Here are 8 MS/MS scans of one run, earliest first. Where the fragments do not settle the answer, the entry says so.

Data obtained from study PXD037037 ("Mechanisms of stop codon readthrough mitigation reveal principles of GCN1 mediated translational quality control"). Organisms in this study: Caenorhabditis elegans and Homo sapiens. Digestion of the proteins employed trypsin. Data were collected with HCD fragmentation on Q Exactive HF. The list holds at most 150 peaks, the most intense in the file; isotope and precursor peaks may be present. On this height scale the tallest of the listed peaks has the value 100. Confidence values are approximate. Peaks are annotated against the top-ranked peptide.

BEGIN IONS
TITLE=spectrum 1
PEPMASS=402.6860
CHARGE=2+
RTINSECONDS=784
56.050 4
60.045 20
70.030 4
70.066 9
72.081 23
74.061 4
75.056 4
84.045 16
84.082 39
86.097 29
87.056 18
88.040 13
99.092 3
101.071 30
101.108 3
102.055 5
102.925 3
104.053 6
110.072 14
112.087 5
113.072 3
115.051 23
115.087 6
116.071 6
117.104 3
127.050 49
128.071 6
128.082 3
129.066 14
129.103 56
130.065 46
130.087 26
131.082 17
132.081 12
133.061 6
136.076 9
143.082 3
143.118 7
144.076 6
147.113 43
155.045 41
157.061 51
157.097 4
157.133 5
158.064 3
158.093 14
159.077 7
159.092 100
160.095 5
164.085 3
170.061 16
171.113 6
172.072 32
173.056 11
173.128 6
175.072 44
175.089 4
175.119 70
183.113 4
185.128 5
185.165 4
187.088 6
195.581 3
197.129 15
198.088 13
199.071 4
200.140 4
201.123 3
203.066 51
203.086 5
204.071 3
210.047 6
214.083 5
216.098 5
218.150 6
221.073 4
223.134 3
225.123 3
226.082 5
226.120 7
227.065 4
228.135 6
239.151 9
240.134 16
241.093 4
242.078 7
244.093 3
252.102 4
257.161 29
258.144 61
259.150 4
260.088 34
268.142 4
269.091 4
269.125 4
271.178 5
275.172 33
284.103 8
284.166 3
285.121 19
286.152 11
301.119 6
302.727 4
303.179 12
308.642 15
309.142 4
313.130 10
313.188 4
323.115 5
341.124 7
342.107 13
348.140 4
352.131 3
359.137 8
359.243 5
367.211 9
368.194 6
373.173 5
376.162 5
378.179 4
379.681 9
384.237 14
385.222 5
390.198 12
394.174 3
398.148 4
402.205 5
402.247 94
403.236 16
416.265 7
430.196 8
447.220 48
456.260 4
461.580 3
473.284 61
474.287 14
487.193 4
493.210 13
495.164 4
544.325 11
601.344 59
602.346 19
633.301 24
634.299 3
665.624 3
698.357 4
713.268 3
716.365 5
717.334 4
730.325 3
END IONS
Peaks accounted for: 147.113 [y1+]; 275.172 [y2+]; 390.198 [y3+]; 447.220 [y4+]; 633.301 [y5+]; 172.072 [b2+]; 129.103 [y1-H2O+]; 130.087 [y1-NH3+]; 257.161 [y2-H2O+]; 258.144 [y2-NH3+]; 373.173 [y3-NH3+]; 430.196 [y4-NH3+]; 308.642 [y5-NH3++]; 155.045 [b2-NH3+]; 341.124 [b3-NH3+]; 398.148 [b4-NH3+]; 144.076 [a2+]; 394.174 [parent-NH3++]; 359.137 [int WGD]; 487.193 [int WGDQ]; 84.045 [immonium Q-NH3]; 84.082 [immonium K-NH3]; 87.056 [immonium N]; 88.040 [immonium D]; 101.071 [immonium Q]; 101.108 [immonium K]; 159.092 [immonium W]; 160.095 [immonium W 13C]; 259.150 [y2-NH3+ 13C]; 309.142 [y5-NH3++ 13C]; 634.299 [y5+ 13C]
Assignment: GNWGDQK (95%)
Monoisotopic mass: 803.3562 Da
Matched intensity: 34%
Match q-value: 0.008
Stretches of unproven order: G1-N2

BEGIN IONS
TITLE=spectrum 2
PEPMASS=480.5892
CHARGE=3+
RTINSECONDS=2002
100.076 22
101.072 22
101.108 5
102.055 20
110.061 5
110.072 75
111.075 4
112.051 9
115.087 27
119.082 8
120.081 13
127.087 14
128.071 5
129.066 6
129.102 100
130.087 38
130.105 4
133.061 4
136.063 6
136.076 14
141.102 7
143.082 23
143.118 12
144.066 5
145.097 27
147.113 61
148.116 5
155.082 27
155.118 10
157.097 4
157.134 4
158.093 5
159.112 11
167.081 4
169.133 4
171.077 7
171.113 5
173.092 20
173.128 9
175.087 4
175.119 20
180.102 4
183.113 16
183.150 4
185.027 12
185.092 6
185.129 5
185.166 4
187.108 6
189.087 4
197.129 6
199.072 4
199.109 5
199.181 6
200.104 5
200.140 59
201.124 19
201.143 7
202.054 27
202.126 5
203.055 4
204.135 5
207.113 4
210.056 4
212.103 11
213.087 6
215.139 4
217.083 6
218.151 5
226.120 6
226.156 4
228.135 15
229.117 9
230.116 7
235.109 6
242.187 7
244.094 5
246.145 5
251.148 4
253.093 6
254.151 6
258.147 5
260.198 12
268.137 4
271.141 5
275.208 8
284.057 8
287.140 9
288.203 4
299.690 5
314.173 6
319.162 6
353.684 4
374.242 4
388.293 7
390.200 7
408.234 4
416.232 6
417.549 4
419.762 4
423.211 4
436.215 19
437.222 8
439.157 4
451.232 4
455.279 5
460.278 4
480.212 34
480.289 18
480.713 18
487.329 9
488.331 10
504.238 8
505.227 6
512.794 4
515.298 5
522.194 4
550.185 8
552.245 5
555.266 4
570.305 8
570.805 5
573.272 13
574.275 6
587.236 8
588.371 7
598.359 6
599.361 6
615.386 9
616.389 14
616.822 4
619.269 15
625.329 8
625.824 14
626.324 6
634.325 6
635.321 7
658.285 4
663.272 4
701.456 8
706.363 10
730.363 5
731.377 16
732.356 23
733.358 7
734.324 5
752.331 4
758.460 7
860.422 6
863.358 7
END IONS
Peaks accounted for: 147.113 [y1+]; 275.208 [y2+]; 388.293 [y3+]; 588.371 [y5+]; 701.456 [y6+]; 419.762 [y7++]; 455.279 [y8++]; 512.794 [y9++]; 570.305 [y10++]; 173.092 [b2+]; 129.102 [y1-H2O+]; 130.087 [y1-NH3+]; 625.329 [y11-H2O++]; 625.824 [y11-NH3++]; 155.082 [b2-H2O+]; 145.097 [a2+]; 314.173 [int LAE]; 439.157 [int DDAH]; 451.232 [int HLAE]; 101.072 [immonium Q]; 101.108 [immonium K]; 102.055 [immonium E]; 110.072 [immonium H]; 111.075 [immonium H 13C]; 130.105 [y1-H2O+ 13C]; 148.116 [y1+ 13C]; 570.805 [y10++ 13C]; 626.324 [y11-NH3++ 13C]
Assignment: ATQDDAHLAELKK (99%)
Monoisotopic mass: 1438.7416 Da
Matched intensity: 33%
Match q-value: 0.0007
Stretches of unproven order: A1-T2, A9-E10

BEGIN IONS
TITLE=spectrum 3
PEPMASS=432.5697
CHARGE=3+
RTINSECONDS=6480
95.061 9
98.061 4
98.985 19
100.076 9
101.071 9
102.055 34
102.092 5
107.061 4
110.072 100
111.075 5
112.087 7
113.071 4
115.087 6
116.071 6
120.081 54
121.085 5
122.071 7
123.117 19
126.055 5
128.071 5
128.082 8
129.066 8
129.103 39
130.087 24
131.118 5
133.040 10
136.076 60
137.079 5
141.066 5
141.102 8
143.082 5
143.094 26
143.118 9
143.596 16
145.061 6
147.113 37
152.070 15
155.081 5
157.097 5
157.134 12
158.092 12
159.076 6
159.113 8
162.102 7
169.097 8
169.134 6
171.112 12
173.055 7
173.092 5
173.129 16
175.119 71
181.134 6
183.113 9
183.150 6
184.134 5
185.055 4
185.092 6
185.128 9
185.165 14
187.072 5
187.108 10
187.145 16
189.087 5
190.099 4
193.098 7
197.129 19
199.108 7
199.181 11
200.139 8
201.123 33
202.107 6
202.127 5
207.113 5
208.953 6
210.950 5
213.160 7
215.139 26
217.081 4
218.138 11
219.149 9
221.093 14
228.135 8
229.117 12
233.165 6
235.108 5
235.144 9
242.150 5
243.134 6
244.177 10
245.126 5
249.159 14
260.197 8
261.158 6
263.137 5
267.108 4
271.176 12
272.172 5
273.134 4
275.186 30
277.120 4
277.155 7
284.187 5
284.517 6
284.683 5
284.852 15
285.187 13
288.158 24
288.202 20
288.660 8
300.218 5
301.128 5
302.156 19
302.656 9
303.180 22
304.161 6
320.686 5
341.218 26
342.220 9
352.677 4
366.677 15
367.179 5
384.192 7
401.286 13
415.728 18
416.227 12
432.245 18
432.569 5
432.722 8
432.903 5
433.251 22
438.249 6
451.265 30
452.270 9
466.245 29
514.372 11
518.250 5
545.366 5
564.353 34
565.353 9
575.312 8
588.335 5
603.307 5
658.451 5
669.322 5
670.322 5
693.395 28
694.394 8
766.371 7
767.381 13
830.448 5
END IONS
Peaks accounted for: 175.119 [y1+]; 288.202 [y2+]; 693.395 [y5+]; 213.160 [b2+]; 341.218 [b3+]; 603.307 [b5+]; 766.371 [b6+]; 158.092 [y1-NH3+]; 271.176 [y2-NH3+]; 185.165 [a2+]; 432.569 [parent+++]; 101.071 [immonium Q]; 102.055 [immonium E]; 112.087 [immonium R-NH3]; 120.081 [immonium F]; 136.076 [immonium Y]; 121.085 [immonium F 13C]; 137.079 [immonium Y 13C]; 342.220 [b3+ 13C]; 432.903 [parent+++ 13C]; 694.394 [y5+ 13C]
Assignment: VLQDFYLELR (75%) / something else (25%)

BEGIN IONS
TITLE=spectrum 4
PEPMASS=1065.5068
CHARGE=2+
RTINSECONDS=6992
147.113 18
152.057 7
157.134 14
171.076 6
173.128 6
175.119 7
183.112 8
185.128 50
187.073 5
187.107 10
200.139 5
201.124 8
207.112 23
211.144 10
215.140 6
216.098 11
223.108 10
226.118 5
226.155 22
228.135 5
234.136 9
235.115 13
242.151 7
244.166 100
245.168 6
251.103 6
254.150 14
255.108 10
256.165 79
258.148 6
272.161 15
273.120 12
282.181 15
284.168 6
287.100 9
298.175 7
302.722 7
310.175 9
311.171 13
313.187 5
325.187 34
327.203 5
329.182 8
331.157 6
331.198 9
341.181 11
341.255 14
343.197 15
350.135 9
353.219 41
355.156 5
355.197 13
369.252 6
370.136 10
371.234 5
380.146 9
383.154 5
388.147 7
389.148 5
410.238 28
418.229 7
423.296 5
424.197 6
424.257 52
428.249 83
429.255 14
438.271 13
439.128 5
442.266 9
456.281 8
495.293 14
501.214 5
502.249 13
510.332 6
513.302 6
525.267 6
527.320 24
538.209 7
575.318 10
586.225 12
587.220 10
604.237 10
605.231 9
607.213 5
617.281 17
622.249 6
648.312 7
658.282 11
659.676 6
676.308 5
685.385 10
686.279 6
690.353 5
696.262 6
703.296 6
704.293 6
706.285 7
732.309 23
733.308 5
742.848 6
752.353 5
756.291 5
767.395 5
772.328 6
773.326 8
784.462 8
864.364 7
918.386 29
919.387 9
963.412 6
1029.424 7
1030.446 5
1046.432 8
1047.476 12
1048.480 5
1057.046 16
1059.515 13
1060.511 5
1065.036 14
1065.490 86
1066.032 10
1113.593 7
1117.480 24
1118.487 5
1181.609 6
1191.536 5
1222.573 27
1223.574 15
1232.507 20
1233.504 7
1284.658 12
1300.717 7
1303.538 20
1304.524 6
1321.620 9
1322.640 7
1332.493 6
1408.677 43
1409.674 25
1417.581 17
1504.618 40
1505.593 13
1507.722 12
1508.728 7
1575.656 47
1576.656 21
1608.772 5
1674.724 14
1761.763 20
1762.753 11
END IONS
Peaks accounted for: 147.113 [y1+]; 244.166 [y2+]; 502.249 [y4+]; 617.281 [y5+]; 732.309 [y6+]; 918.386 [y7+]; 1046.432 [y8+]; 1117.480 [y9+]; 1232.507 [y10+]; 1303.538 [y11+]; 1417.581 [y12+]; 1504.618 [y13+]; 1575.656 [y14+]; 1674.724 [y15+]; 1761.763 [y16+]; 185.128 [b2+]; 256.165 [b3+]; 369.252 [b4+]; 456.281 [b5+]; 226.155 [y2-H2O+]; 355.197 [y3-H2O+]; 1029.424 [y8-NH3+]; 438.271 [b5-H2O+]; 157.134 [a2+]; 341.255 [a4+]; 254.150 [int ALS-H2O]; 255.108 [int ASN-H2O]; 272.161 [int ALS]; 273.120 [int ASN]; 343.197 [int AALS]; 388.147 [int SNAD]; 245.168 [y2+ 13C]; 733.308 [y6+ 13C]; 919.387 [y7+ 13C]; 1118.487 [y9+ 13C]; 1233.504 [y10+ 13C]; 1576.656 [y14+ 13C]; 1762.753 [y16+ 13C]
Assignment: LAALSVASNADAQWDDEEPK (99%)
Monoisotopic mass: 2128.9913 Da
Matched intensity: 38%
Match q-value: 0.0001
Stretches of unproven order: L1-A2

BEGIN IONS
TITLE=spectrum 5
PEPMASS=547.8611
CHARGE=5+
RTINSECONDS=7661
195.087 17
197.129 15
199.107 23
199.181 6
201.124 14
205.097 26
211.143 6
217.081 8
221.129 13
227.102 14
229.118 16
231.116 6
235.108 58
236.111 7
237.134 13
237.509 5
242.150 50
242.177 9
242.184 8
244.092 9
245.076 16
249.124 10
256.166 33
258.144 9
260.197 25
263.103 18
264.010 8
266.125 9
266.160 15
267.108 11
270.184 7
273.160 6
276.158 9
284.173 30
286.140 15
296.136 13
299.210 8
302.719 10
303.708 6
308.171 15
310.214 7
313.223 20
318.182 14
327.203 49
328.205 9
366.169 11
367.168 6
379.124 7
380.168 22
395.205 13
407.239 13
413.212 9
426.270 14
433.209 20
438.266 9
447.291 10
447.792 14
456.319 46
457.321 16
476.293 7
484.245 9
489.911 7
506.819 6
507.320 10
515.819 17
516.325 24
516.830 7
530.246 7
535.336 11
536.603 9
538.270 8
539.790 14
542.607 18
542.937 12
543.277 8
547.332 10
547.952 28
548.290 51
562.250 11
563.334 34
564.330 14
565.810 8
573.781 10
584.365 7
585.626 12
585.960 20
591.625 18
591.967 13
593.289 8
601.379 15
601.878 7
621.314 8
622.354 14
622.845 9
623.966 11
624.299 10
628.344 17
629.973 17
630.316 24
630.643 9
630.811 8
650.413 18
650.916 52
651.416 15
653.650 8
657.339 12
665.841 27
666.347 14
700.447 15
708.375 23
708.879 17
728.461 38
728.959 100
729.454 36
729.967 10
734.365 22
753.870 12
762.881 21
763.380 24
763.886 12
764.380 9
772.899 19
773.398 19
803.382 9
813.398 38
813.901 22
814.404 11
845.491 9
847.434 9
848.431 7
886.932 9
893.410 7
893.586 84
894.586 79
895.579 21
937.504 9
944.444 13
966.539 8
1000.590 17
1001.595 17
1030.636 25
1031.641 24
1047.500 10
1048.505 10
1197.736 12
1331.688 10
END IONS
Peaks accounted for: 284.173 [y2+]; 413.212 [y3+]; 538.270 [y8++]; 573.781 [y9++]; 630.316 [y10++]; 665.841 [y11++]; 734.365 [y12++]; 489.911 [y12+++]; 762.881 [y13++]; 813.398 [y14++]; 542.607 [y14+++]; 886.932 [y15++]; 591.625 [y15+++]; 944.444 [y16++]; 629.973 [y16+++]; 653.650 [y17+++]; 205.097 [b2+]; 318.182 [b3+]; 433.209 [b4+]; 562.250 [b5+]; 266.160 [y2-H2O+]; 395.205 [y3-H2O+]; 621.314 [y10-H2O++]; 657.339 [y11-NH3++]; 753.870 [y13-H2O++]; 256.166 [int ALA]; 266.125 [int GHA]; 286.140 [int GLD]; 296.136 [int TGH]; 542.937 [y14+++ 13C]; 666.347 [y11++ 13C]; 763.380 [y13++ 13C]; 763.886 [y13++ 13C2]; 764.380 [y13++ 13C3]; 813.901 [y14++ 13C]; 814.404 [y14++ 13C2]
Assignment: FGLDENTADFTGHALALYRDDEHK (99%)
Monoisotopic mass: 2734.2623 Da
Matched intensity: 24%
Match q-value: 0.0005
Stretches of unproven order: F1-G2, N6-T7, L17-D21, H23-K24
Another precursor seems to contribute: ALGVVAVHPVLQPVIK (3+, m/z 547.35): 242.150 [b3+]; 260.197 [y2+]; 456.319 [y4+]; 893.586 [y8+]; 1030.636 [y9+]

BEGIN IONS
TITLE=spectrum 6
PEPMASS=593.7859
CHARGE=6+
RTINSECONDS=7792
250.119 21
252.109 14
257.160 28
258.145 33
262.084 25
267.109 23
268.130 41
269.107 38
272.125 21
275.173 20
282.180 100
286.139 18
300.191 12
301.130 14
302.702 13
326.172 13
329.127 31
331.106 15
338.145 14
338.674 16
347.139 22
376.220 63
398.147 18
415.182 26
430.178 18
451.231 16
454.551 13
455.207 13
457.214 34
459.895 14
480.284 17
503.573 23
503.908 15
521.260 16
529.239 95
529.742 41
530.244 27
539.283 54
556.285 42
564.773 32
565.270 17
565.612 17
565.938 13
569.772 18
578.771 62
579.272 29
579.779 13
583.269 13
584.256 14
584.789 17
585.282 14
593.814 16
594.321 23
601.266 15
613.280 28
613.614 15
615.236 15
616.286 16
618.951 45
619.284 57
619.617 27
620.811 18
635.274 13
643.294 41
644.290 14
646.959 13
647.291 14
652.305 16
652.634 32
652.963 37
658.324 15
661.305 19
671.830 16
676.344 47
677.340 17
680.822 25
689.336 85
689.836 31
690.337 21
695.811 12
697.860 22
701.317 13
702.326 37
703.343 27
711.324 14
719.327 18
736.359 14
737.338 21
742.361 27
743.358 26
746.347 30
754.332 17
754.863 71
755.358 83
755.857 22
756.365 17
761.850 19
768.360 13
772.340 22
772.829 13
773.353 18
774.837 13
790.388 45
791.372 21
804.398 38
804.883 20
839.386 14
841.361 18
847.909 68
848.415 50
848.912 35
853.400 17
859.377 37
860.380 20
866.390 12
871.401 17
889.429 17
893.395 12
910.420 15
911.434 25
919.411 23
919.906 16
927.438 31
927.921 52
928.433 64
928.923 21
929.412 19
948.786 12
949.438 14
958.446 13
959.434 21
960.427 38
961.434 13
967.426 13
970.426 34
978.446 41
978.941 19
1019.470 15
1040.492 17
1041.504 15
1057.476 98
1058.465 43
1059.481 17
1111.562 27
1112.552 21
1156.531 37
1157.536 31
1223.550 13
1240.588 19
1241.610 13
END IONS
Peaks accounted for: 275.173 [y2+]; 376.220 [y3+]; 539.283 [y4+]; 676.344 [y5+]; 338.674 [y5++]; 790.388 [y6+]; 927.438 [y7+]; 1111.562 [y9+]; 556.285 [y9++]; 1240.588 [y10+]; 620.811 [y10++]; 689.336 [y11++]; 459.895 [y11+++]; 754.863 [y12++]; 503.573 [y12+++]; 804.398 [y13++]; 847.909 [y14++]; 565.612 [y14+++]; 927.921 [y15++]; 618.951 [y15+++]; 978.446 [y16++]; 652.634 [y16+++]; 948.786 [y23+++]; 300.191 [b3+]; 1241.610 [b11+]; 773.353 [b20+++]; 257.160 [y2-H2O+]; 258.145 [y2-NH3+]; 658.324 [y5-H2O+]; 910.420 [y7-NH3+]; 680.822 [y11-NH3++]; 746.347 [y12-NH3++]; 839.386 [y14-NH3++]; 919.411 [y15-NH3++]; 282.180 [b3-H2O+]; 480.284 [b5-H2O+]; 967.426 [b17-NH3++]; 268.130 [int PTS-H2O]; 272.125 [int GDV]; 286.139 [int PTS]; 329.127 [int C[+57.0215]SV-H2O]; 338.145 [int HEA]; 347.139 [int C[+57.0215]SV]; 398.147 [int MHE]; 415.182 [int PTSE]; 451.231 [int HEAL]; 455.207 [int SVMH]; 457.214 [int QRGD]; 601.266 [int PTSEW]; 503.908 [y12+++ 13C]; 619.284 [y15+++ 13C]; 619.617 [y15+++ 13C2]; 652.963 [y16+++ 13C]; 689.836 [y11++ 13C]; 690.337 [y11++ 13C2]; 755.358 [y12++ 13C]; 755.857 [y12++ 13C2]; 756.365 [y12++ 13C3]; 848.415 [y14++ 13C]; 848.912 [y14++ 13C2]; 919.906 [y15-NH3++ 13C]; 978.941 [y16++ 13C]
Assignment: LSVPTSEWQRGDVFTC[+57.0215]SVMHEALHNHYTQK (90%)
Monoisotopic mass: 3556.6616 Da
Matched intensity: 49%
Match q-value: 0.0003
Stretches of unproven order: L1-V3, P4-E7, W8-G11, D12-F14, A22-L23, Q29-K30

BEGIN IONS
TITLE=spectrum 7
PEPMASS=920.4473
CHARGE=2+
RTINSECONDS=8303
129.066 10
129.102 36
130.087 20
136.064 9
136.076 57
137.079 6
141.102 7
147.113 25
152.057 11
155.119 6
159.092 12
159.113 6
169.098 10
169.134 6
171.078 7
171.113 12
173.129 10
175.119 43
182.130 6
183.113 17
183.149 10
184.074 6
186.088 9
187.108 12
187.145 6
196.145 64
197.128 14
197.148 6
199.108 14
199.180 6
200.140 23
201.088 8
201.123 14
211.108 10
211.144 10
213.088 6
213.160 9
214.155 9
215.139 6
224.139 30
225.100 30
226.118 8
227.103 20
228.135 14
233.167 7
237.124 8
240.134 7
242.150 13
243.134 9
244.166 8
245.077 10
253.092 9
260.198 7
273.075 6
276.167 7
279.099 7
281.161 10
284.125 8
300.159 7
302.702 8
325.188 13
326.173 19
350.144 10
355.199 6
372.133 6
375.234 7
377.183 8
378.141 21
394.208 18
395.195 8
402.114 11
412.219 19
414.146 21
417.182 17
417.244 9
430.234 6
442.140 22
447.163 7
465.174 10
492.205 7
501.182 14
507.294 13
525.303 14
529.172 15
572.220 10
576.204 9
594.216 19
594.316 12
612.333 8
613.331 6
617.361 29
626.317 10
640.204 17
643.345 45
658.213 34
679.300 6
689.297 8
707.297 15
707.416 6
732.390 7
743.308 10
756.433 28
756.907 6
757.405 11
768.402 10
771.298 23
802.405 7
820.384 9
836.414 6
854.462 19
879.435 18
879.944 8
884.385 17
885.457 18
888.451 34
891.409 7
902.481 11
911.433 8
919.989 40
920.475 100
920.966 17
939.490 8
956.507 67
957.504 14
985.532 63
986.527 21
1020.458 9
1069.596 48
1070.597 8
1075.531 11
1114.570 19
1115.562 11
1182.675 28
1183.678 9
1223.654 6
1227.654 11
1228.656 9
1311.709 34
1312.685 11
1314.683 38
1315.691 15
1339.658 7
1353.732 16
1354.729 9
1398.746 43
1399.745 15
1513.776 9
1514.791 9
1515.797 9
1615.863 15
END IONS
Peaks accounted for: 175.119 [y1+]; 417.244 [y3+]; 643.345 [y5+]; 756.433 [y6+]; 885.457 [y7+]; 956.507 [y8+]; 1069.596 [y9+]; 1182.675 [y10+]; 1311.709 [y11+]; 1398.746 [y12+]; 768.402 [y13++]; 442.140 [b3+]; 529.172 [b4+]; 658.213 [b5+]; 771.298 [b6+]; 884.385 [b7+]; 626.317 [y5-NH3+]; 939.490 [y8-NH3+]; 378.141 [b3-CH4SO+]; 465.174 [b4-CH4SO+]; 594.216 [b5-CH4SO+]; 640.204 [b5-H2O+]; 707.297 [b6-CH4SO+]; 820.384 [b7-CH4SO+]; 1020.458 [b9-CH4SO+]; 414.146 [a3+]; 743.308 [a6+]; 911.433 [parent-H2O++]; 957.504 [y8+ 13C]; 1070.597 [y9+ 13C]; 1183.678 [y10+ 13C]; 1399.745 [y12+ 13C]
Assignment: [+42.0106]-M[+15.9949]DHSELIAELPEIER (99%)
Monoisotopic mass: 1838.8720 Da
Matched intensity: 30%
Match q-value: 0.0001
Stretches of unproven order: M1-D2, P11-E12, I13-E14

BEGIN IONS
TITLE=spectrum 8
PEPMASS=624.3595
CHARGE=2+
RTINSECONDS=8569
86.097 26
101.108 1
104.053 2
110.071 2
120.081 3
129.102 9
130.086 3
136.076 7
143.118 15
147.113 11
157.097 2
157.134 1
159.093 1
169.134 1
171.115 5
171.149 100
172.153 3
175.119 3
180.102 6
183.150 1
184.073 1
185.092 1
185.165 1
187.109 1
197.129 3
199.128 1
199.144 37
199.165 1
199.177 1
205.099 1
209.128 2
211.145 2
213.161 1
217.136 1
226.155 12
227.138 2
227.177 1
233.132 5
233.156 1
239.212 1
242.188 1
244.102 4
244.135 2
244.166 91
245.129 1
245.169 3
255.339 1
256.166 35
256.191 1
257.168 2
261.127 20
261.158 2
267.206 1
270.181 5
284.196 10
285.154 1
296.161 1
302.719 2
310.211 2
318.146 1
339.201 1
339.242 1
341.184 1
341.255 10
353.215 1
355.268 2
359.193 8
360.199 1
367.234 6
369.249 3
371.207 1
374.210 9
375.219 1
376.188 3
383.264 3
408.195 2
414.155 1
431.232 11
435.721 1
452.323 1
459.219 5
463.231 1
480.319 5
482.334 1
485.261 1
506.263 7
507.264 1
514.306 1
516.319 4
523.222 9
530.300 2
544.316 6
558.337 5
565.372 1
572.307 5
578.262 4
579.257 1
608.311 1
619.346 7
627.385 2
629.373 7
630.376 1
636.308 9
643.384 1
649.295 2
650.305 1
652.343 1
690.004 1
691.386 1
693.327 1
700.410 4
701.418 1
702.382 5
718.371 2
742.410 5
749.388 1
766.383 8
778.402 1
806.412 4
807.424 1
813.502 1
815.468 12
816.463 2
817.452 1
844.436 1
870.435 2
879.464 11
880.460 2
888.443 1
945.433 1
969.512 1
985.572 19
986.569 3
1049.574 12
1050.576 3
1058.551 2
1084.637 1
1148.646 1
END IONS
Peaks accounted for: 147.113 [y1+]; 244.166 [y2+]; 359.193 [y3+]; 506.263 [y4+]; 619.346 [y5+]; 766.383 [y6+]; 879.464 [y7+]; 1049.574 [y9+]; 1148.646 [y10+]; 199.144 [b2+]; 256.166 [b3+]; 369.249 [b4+]; 482.334 [b5+]; 629.373 [b6+]; 129.102 [y1-H2O+]; 130.086 [y1-NH3+]; 226.155 [y2-H2O+]; 227.138 [y2-NH3+]; 341.184 [y3-H2O+]; 702.382 [y6-CH4SO+]; 815.468 [y7-CH4SO+]; 431.232 [y7-H2O++]; 985.572 [y9-CH4SO+]; 1084.637 [y10-CH4SO+]; 565.372 [b6-CH4SO+]; 171.149 [a2+]; 341.255 [a4+]; 143.118 [int GI-CO]; 157.097 [int VG]; 171.115 [int GI]; 227.177 [int IL]; 233.132 [int LM[+15.9949]-CO]; 261.127 [int LM[+15.9949]]; 261.158 [int IF]; 270.181 [int VGI]; 284.196 [int GIL]; 374.210 [int ILM[+15.9949]]; 376.188 [int IFD]; 383.264 [int VGIL]; 408.195 [int M[+15.9949]IF]; 523.222 [int M[+15.9949]IFD]; 86.097 [immonium L/I]; 101.108 [immonium K]; 104.053 [immonium M]; 120.081 [immonium F]; 172.153 [a2+ 13C]; 245.169 [y2+ 13C]; 257.168 [b3+ 13C]; 360.199 [y3+ 13C]; 507.264 [y4+ 13C]; 630.376 [b6+ 13C]; 986.569 [y9-CH4SO+ 13C]; 1050.576 [y9+ 13C]
Assignment: VVGILM[+15.9949]IFDPK (99%)
Monoisotopic mass: 1246.6995 Da
Matched intensity: 77%
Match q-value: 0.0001
Stretches of unproven order: none
Another precursor seems to contribute: IPSFGIDGTVALAAGLNVR (3+, m/z 624.35): 175.119 [y1+]; 211.145 [b2+]; 558.337 [y5+]; 700.410 [y7+]; 888.443 [b9+]; 1058.551 [b11+]